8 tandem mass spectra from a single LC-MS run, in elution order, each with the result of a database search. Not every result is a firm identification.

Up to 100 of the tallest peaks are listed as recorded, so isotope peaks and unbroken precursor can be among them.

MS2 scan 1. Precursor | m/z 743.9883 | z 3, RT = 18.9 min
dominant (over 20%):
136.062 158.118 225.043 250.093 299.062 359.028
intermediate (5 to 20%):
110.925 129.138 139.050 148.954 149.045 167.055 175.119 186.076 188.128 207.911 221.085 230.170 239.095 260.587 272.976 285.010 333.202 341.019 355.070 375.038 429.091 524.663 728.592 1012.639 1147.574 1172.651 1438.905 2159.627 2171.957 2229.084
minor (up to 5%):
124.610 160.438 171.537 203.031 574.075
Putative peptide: none found

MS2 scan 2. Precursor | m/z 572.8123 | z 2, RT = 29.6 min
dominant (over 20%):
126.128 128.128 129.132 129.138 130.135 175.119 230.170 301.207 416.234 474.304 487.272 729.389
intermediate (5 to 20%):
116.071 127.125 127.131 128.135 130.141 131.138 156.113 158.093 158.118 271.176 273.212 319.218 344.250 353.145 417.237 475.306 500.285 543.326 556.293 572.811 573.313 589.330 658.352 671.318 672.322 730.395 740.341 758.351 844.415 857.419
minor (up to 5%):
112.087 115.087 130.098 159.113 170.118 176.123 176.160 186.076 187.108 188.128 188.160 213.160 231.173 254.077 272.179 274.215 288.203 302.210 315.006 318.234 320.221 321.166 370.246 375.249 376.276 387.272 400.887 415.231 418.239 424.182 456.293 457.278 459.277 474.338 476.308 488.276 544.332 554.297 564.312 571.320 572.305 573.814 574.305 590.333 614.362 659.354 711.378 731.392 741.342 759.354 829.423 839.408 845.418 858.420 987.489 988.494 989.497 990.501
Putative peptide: [TMT6plex]-ADLESPQR
Assignment confidence: 0.40
Peak labels:
175.119 → y1 +R
729.389 → y6
844.415 → y7 +D
301.207 → b1 +[TMT6plex]-A
416.234 → b2 +D
158.093 → y1-NH3
711.378 → y6-H2O
273.212 → a1
572.811 → precursor^2
112.087 → immonium R-NH3
230.170 → intact tag
126.128 → tag reporter
127.125 → tag reporter
127.131 → tag reporter
128.128 → tag reporter
128.135 → tag reporter
129.132 → tag reporter
129.138 → tag reporter
130.135 → tag reporter
130.141 → tag reporter
131.138 → tag reporter
176.123 → y1 13C
231.173 → intact tag 13C
274.215 → a1 13C
302.210 → b1 13C
417.237 → b2 13C
418.239 → b2 13C2
573.313 → precursor^2 13C
573.814 → precursor^2 13C2
730.395 → y6 13C
731.392 → y6 13C2
845.418 → y7 13C

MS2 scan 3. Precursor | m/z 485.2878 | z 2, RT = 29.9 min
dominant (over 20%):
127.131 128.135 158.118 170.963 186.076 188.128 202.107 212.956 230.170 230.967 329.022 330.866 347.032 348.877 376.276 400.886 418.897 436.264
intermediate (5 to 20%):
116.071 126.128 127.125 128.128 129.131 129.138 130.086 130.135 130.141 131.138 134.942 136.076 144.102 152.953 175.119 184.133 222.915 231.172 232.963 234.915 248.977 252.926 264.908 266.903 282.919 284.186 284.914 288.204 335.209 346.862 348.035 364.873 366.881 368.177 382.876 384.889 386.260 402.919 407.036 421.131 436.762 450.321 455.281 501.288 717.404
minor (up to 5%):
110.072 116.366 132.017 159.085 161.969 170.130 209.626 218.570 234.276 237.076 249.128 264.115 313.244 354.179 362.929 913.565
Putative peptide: unidentified

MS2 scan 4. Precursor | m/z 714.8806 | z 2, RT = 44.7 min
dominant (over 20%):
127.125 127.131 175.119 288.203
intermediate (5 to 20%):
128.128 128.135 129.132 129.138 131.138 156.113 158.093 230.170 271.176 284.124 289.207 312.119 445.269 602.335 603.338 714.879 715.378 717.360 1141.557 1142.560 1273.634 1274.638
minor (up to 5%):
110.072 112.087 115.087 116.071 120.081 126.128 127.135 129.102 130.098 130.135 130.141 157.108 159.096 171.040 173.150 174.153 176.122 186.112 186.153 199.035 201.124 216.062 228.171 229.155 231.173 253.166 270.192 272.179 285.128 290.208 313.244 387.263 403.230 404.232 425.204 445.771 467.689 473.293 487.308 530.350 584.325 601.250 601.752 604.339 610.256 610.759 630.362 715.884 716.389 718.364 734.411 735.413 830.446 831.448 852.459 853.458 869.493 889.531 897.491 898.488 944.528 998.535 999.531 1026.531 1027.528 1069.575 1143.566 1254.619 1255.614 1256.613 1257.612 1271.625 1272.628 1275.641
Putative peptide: [TMT6plex]-GM[Oxidation]VYM[Oxidation]VQALR
Assignment confidence: 0.50
Peak labels:
175.119 → y1 +R
288.203 → y2 +L
487.308 → y4 +QA
1141.557 → b8
1254.619 → b9 +L
157.108 → y1-H2O
158.093 → y1-NH3
270.192 → y2-H2O
271.176 → y2-NH3
714.879 → precursor^2
112.087 → immonium R-NH3
230.170 → intact tag
126.128 → tag reporter
127.125 → tag reporter
127.131 → tag reporter
127.135 → tag reporter
128.128 → tag reporter
128.135 → tag reporter
129.132 → tag reporter
129.138 → tag reporter
130.135 → tag reporter
130.141 → tag reporter
131.138 → tag reporter
159.096 → y1-NH3 13C
176.122 → y1 13C
231.173 → intact tag 13C
272.179 → y2-NH3 13C
289.207 → y2 13C
290.208 → y2 13C2
715.378 → precursor^2 13C
715.884 → precursor^2 13C2
716.389 → precursor^2 13C3
1142.560 → b8 13C
1143.566 → b8 13C2

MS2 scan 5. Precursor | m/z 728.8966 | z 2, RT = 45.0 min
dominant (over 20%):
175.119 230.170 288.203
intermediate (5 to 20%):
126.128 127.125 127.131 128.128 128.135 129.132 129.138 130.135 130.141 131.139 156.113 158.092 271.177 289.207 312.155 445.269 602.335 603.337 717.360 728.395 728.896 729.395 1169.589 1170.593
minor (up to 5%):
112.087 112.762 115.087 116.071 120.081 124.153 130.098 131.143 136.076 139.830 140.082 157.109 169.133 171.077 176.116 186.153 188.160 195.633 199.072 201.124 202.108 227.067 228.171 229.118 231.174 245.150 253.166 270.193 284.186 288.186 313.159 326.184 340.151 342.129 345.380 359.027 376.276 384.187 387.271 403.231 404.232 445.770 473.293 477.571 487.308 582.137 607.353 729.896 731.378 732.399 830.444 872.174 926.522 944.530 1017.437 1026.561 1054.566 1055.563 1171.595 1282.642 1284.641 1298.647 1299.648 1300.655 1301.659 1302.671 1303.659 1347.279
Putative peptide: no peptide assigned

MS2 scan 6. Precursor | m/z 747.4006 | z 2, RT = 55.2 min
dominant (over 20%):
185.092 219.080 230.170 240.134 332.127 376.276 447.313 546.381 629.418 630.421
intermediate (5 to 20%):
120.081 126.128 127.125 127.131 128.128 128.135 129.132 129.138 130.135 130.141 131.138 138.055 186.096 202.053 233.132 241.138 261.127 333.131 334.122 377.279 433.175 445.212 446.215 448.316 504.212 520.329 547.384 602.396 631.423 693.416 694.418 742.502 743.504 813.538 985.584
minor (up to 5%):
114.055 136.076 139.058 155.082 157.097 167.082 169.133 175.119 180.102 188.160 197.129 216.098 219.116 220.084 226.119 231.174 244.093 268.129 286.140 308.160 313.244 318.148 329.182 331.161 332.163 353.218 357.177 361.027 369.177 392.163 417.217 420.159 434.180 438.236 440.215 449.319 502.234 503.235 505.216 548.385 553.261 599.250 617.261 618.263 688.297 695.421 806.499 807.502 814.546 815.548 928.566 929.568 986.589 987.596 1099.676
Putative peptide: [Acetyl]-AAM[Oxidation]LGDAIM[Oxidation]VAK[TMT6plex]
Assignment confidence: 0.99
Bonds covered: 11 of 11; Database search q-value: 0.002; Protein: Atypical kinase COQ8A, mitochondrial (Coq8a, Q60936)
Peak labels:
376.276 → y1 +K[TMT6plex]
447.313 → y2 +A
546.381 → y3 +V
693.416 → y4 +M[Oxidation]
806.499 → y5 +I
114.055 → b1 +[Acetyl]-A
185.092 → b2 +A
332.127 → b3 +M[Oxidation]
445.212 → b4 +L
502.234 → b5 +G
617.261 → b6 +D
688.297 → b7 +A
629.418 → y4-CH4SO
742.502 → y5-CH4SO
813.538 → y6-CH4SO
928.566 → y7-CH4SO
985.584 → y8-CH4SO
167.082 → b2-H2O
268.129 → b3-CH4SO
438.236 → b5-CH4SO
553.261 → b6-CH4SO
599.250 → b6-H2O
157.097 → a2
417.217 → a4
219.080 → int AM[Oxidation]
233.132 → int M[Oxidation]L-CO
244.093 → int GDA
261.127 → int M[Oxidation]L
286.140 → int LGD
318.148 → int M[Oxidation]LG
332.163 → int AM[Oxidation]L
357.177 → int LGDA
433.175 → int M[Oxidation]LGD
230.170 → intact tag
126.128 → tag reporter
127.125 → tag reporter
127.131 → tag reporter
128.128 → tag reporter
128.135 → tag reporter
129.132 → tag reporter
129.138 → tag reporter
130.135 → tag reporter
130.141 → tag reporter
131.138 → tag reporter
186.096 → b2 13C
220.084 → int AM[Oxidation] 13C
231.174 → intact tag 13C
333.131 → b3 13C
377.279 → y1 13C
434.180 → int M[Oxidation]LGD 13C
446.215 → b4 13C
448.316 → y2 13C
449.319 → y2 13C2
503.235 → b5 13C
547.384 → y3 13C
548.385 → y3 13C2
618.263 → b6 13C
630.421 → y4-CH4SO 13C
631.423 → y4-CH4SO 13C2
694.418 → y4 13C
695.421 → y4 13C2
743.504 → y5-CH4SO 13C
807.502 → y5 13C
814.546 → y6-CH4SO 13C
815.548 → y6-CH4SO 13C2
929.568 → y7-CH4SO 13C
986.589 → y8-CH4SO 13C
987.596 → y8-CH4SO 13C2

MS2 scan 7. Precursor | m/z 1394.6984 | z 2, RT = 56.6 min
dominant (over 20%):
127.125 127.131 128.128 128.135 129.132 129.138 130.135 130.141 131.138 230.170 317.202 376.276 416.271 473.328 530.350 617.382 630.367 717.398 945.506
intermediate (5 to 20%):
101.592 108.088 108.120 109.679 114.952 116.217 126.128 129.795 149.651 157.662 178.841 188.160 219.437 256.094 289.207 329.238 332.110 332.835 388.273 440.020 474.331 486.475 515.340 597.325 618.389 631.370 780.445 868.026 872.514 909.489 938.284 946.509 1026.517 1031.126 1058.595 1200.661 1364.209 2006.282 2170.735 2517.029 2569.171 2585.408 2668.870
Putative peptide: [TMT6plex]-SVVDSLDIESM[Oxidation]TIEDEYSGPK[TMT6plex]
Assignment confidence: 0.99
Bonds covered: 13 of 20; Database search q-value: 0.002; Protein: Serine/threonine-protein phosphatase 5 (Ppp5c, Q60676)
Peak labels:
376.276 → y1 +K[TMT6plex]
473.328 → y2 +P
530.350 → y3 +G
617.382 → y4 +S
780.445 → y5 +Y
909.489 → y6 +E
317.202 → b1 +[TMT6plex]-S
416.271 → b2 +V
515.340 → b3 +V
630.367 → b4 +D
717.398 → b5 +S
945.506 → b7 +LD
1058.595 → b8 +I
289.207 → a1
388.273 → a2
230.170 → intact tag
126.128 → tag reporter
127.125 → tag reporter
127.131 → tag reporter
128.128 → tag reporter
128.135 → tag reporter
129.132 → tag reporter
129.138 → tag reporter
130.135 → tag reporter
130.141 → tag reporter
131.138 → tag reporter
474.331 → y2 13C
618.389 → y4 13C
631.370 → b4 13C
946.509 → b7 13C

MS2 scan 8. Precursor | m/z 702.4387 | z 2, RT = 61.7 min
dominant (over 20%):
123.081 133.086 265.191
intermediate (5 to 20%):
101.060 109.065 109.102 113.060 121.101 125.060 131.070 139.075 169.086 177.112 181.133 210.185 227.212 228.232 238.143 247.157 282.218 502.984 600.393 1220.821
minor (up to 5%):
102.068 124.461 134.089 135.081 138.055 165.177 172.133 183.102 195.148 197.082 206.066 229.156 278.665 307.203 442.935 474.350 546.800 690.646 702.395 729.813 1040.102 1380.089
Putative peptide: no reliable match

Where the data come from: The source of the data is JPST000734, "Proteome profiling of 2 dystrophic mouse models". Species: Mus musculus. Sample conditions: strain: C57BL/6 background; material: tibialis anterior muscle; health: mixed: healthy and Duchenne muscular dystrophy models; time: 16 weeks of age; multiplexed genotypes: wild type, mdx, mdx52 (3 mice each); fraction: IEF fraction 02. Enzyme: trypsin. Fragmentation by HCD; spectra measured on Q Exactive.